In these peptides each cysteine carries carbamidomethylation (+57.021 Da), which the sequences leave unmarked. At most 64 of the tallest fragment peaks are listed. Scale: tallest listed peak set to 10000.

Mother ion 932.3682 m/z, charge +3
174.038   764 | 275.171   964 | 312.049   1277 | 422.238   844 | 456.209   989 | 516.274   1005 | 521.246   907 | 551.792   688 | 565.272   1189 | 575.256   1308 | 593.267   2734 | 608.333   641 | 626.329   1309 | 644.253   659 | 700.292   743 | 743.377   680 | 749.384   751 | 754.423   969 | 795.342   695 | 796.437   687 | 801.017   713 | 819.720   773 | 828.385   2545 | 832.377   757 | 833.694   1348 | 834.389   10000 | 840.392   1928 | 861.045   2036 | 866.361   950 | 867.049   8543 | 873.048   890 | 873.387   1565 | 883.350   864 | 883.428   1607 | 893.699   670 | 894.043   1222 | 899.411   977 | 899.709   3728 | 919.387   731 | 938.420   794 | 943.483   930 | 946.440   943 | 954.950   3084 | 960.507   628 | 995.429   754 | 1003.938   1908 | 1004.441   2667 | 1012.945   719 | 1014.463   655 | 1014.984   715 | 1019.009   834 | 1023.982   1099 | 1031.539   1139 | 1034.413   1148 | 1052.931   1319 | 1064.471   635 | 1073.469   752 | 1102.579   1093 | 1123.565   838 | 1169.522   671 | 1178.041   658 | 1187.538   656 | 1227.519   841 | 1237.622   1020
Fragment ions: 275.171: y2; 422.238: y3; 626.329: y5; 754.423: y6; 456.209: b4; 593.267: b5; 919.387: b8; 1034.413: b9; 960.507: y8-H3PO4; 1031.539: y9-H3PO4; 516.274: y9-H3PO4²⁺; 1102.579: y10-H3PO4; 551.792: y10-H3PO4²⁺; 608.333: y11-H3PO4²⁺; 1052.931: y18-H3PO4²⁺; 575.256: b5-H2O; 565.272: a5; 899.709: precursor-H3PO4³⁺
Candidates, best first:
- TPEQHPNDDNS[Phospho]S[Phospho]LAAS[Phospho]HKGFFQK 99%
Modified residues: phosphorylation on S11, phosphorylation on S12 and phosphorylation on S16; Molecular formula: C110H166N33O47P3; Monoisotopic mass: 2794.0827 Da; Error: +0.0 ppm

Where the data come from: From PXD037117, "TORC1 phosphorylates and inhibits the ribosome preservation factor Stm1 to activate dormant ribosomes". Organisms in this study: Saccharomyces cerevisiae and Homo sapiens. The sample: extract: phosphopeptides (Fe(III)-IMAC enrichment). Data were collected on Orbitrap Fusion Lumos.